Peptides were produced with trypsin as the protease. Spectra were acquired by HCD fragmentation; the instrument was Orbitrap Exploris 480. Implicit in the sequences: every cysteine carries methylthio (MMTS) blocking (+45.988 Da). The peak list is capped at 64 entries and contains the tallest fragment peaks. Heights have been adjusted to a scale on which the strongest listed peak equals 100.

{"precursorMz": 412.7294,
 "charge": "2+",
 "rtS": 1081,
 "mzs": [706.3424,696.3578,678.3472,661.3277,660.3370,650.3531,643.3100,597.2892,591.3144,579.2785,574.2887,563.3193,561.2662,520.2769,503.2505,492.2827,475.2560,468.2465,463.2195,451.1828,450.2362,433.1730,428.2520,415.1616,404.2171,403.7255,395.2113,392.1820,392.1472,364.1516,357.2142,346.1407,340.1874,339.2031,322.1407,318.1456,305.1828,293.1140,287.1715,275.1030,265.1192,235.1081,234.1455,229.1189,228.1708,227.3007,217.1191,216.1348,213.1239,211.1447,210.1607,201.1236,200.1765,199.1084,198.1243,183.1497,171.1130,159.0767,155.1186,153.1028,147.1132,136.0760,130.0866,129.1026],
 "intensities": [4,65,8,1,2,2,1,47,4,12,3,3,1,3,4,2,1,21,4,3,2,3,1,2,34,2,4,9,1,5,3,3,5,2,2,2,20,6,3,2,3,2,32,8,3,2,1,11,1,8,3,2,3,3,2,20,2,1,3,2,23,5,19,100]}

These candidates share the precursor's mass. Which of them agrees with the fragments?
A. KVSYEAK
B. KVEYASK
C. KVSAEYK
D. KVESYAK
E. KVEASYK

KVEYASK, option B.

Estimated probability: 99%
Peaks accounted for: y1-H2O 129.1026, y6 696.3578, y5 597.2892, precursor-NH3(2+) 404.2171, y2 234.1455, y1 147.1132, y4 468.2465, y3 305.1828, y1-NH3 130.0866, y5-H2O 579.2785, y2-H2O 216.1348, VEY internal 392.1820, VE internal 229.1189, b6 678.3472, b2-NH3 211.1447, EY internal 293.1140, immonium Y 136.0760, b3-NH3 340.1874, EYA internal 364.1516, b5 591.3144, b4-NH3 503.2505, VEYA internal 463.2195, b5-NH3 574.2887, b4 520.2769, EYA-H2O internal 346.1407, a5 563.3193, b3 357.2142, b2-H2O 210.1607, EYAS internal 451.1828, EY-CO internal 265.1192, b2 228.1708, a2 200.1765, y3-H2O 287.1715, a6 650.3531, precursor-H2O(2+) 403.7255, YA internal 235.1081, b6-H2O 660.3370, y4-H2O 450.2362, VE-CO internal 201.1236, b3-H2O 339.2031, a4 492.2827, EY-H2O internal 275.1030, YAS internal 322.1407, AS internal 159.0767, y2-NH3 217.1191